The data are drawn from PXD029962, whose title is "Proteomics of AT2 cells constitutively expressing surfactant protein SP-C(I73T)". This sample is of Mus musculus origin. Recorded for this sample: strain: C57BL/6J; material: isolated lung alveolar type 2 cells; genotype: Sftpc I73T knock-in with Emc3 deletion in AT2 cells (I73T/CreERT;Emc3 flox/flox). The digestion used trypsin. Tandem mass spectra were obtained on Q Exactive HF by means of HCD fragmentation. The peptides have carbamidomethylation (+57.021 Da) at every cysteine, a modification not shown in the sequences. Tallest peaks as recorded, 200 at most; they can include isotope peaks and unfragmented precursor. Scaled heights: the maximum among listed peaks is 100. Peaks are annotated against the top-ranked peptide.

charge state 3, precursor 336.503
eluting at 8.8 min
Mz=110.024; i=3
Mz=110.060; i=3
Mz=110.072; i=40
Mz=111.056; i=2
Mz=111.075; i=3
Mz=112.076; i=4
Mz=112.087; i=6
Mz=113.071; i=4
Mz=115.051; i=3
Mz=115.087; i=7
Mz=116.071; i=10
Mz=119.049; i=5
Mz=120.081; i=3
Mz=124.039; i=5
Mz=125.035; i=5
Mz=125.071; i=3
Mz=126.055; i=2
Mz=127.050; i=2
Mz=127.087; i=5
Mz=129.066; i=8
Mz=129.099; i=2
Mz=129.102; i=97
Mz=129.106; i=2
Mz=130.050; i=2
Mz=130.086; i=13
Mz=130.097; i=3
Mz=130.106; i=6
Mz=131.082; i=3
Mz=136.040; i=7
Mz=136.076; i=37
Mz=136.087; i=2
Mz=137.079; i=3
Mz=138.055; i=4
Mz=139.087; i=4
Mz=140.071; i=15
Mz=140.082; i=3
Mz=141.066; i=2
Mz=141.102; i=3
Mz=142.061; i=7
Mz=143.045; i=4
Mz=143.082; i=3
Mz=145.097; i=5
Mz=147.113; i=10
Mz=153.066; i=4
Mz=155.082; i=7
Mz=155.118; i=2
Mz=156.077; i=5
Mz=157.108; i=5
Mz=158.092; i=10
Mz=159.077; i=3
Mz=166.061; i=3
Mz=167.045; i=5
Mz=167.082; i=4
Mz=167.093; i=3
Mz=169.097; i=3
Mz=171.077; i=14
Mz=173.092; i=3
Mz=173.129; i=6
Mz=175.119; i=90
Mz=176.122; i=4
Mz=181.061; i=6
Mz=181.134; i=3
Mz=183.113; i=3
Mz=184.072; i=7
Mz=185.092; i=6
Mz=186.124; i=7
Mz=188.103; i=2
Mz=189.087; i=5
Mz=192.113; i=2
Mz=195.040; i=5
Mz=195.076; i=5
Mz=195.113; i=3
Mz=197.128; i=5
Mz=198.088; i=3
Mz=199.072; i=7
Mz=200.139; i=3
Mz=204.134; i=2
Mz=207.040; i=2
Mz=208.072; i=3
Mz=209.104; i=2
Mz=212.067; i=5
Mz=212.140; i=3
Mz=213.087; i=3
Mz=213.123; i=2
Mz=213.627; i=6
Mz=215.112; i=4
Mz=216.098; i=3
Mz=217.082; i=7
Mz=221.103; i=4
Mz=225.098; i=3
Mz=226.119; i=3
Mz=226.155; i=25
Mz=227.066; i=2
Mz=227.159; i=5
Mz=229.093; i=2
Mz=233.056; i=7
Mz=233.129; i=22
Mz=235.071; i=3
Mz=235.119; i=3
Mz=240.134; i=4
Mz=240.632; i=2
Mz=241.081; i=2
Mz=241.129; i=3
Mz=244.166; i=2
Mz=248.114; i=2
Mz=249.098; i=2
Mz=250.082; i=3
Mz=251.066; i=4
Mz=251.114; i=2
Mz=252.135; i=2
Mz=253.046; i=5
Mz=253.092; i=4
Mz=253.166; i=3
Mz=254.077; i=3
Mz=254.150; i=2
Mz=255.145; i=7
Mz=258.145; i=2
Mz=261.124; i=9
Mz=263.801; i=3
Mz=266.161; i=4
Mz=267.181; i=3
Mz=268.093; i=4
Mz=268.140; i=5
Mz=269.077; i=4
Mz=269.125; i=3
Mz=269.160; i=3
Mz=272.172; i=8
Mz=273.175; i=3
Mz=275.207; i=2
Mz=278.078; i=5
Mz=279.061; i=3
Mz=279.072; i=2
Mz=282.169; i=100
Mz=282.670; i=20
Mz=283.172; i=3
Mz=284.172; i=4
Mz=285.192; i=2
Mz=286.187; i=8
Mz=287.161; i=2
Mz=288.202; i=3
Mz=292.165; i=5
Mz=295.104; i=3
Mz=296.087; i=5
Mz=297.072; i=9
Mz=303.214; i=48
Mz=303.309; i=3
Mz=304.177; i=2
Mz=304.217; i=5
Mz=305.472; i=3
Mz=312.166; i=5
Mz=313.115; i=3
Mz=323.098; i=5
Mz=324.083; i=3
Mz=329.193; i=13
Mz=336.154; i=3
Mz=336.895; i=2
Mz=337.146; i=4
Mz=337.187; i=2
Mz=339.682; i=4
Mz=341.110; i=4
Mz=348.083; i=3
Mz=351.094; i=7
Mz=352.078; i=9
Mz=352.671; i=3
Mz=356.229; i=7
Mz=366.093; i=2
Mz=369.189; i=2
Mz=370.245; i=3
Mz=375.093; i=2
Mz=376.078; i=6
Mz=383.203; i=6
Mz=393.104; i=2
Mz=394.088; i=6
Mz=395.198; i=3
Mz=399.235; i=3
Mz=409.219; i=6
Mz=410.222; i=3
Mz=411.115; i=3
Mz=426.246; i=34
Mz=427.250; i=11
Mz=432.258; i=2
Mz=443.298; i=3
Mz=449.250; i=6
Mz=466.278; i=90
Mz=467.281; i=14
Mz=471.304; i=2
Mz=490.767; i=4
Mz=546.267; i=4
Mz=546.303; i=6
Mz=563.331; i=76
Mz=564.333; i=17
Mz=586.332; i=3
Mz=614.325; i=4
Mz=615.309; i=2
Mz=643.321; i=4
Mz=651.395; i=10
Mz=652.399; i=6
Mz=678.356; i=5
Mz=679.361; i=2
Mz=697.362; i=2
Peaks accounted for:
- y(1), 175.119
- y(2), 303.214
- y(3), 466.278
- y(4), 563.331
- y(4)++, 282.169
- y(5), 678.356
- y(5)++, 339.682
- b(2), 229.093
- y(1)-H2O, 157.108
- y(1)-NH3, 158.092
- y(2)-NH3, 286.187
- y(3)-NH3, 449.250
- y(4)-NH3, 546.303
- b(2)-NH3, 212.067
- b(3)-NH3, 313.115
- internal-DP-CO, 185.092
- internal-NT-CO, 188.103
- internal-TD-CO, 189.087
- internal-NT-H2O, 198.088
- internal-TD-H2O, 199.072
- internal-DP, 213.087
- internal-NT, 216.098
- internal-TD, 217.082
- internal-PY-CO, 233.129
- internal-PY, 261.124
- internal-YK, 292.165
- immonium R-NH3, 112.087
- immonium Y, 136.076
- immonium Y 13C, 137.079
- y(1) 13C, 176.122
- y(4)++ 13C, 282.670
- y(4)++ 13C2, 283.172
- y(2) 13C, 304.217
- y(3) 13C, 467.281
- y(4) 13C, 564.333
- y(5) 13C, 679.361
Suggested sequence: NNTDPYKR - 99%
Modified residues: none
Chemical formula: C42H66N14O15
Bond coverage: 6 of 7
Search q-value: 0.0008
Protein: Nuclear pore complex protein Nup93 (Nup93, Q8BJ71)
Residues: 381-388
Observed mass: 1006.487 Da
Stretches of unproven order: none
Another precursor seems to contribute: AGKVPKPGPR [z=3] - b(2) 129.066, y(2) 272.172, y(3) 329.193, b(4) 356.229, y(4) 426.246, y(6) 651.395